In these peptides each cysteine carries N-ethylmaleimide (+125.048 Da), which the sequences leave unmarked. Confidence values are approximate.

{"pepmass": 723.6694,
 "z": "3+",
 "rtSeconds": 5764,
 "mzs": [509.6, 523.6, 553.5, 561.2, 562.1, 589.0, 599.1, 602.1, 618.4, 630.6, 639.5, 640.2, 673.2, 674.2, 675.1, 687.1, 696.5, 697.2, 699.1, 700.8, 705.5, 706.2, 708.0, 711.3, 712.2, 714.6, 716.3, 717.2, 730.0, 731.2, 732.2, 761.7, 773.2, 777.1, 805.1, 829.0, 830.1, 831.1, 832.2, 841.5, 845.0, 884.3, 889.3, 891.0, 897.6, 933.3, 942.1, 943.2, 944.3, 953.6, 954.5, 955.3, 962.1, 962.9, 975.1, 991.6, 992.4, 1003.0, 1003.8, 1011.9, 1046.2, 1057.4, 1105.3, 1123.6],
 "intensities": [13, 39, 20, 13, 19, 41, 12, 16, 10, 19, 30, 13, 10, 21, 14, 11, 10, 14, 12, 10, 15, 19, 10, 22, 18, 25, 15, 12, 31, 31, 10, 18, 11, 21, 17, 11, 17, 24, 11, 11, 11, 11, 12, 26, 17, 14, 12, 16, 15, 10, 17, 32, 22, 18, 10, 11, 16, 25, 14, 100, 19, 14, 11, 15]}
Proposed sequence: YHN[Deamidated]FQELLMTNDTWEVK (0.65); YHNFQ[Deamidated]ELLMTNDTWEVK (0.30)
The doubt is over which residue is modified.
Fragment ions, taking the likeliest candidate:
m/z 561.2: y4
m/z 777.1: y6
m/z 992.4: y8
m/z 562.1: y9++
m/z 933.3: b7
m/z 1046.2: b8
m/z 523.6: b8++
m/z 589.0: b9++
m/z 639.5: b10++
m/z 696.5: b11++
m/z 897.6: b14++
m/z 1011.9: b16++

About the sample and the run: Protease used: trypsin. MS/MS on Orbitrap Fusion Lumos, fragmentation by CID. Low-resolution MS/MS; allow 0.5 m/z on fragment masses.